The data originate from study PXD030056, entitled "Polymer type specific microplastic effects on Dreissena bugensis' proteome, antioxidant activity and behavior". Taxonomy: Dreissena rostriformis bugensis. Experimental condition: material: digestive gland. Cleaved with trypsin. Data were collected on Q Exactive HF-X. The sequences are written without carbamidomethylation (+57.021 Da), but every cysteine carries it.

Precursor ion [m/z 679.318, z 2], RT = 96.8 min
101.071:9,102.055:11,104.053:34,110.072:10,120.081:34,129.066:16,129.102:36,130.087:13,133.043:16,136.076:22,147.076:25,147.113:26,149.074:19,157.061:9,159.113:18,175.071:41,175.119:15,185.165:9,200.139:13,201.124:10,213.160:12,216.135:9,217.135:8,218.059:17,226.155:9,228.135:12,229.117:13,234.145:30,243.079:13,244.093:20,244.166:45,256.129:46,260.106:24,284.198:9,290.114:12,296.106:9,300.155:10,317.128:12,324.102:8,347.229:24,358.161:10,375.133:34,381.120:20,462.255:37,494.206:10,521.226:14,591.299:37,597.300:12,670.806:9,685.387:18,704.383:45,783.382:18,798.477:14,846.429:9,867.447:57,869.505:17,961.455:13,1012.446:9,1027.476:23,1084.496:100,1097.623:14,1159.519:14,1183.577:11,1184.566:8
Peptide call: SSVGCYLEDLSK
Probability: 0.99
Molecular formula: C57H92N14O22S
Theoretical neutral mass: 1356.6231 Da
Share of listed intensity explained: 59%
Bonds covered: 10 of 11
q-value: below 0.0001
Ion assignments: 147.11 (y_1); 234.15 (y_2); 347.23 (y_3); 462.26 (y_4); 591.30 (y_5); 704.38 (y_6); 867.45 (y_7); 1027.48 (y_8); 1084.50 (y_9); 1183.58 (y_10); 175.07 (b_2); 129.10 (y_1-H2O); 130.09 (y_1-NH3); 216.14 (y_2-H2O); 157.06 (b_2-H2O); 256.13 (b_3-H2O); 147.08 (a_2); 670.81 (precursor-NH3++); 201.12 (internal LS); 218.06 (internal GC); 229.12 (internal DL); 296.11 (internal CY-CO); 317.13 (internal VGC); 324.10 (internal CY); 358.16 (internal LED); 381.12 (internal GCY); 494.21 (internal GCYL); 521.23 (internal YLED); 102.06 (E immonium); 133.04 (C(cam) immonium); 136.08 (Y immonium)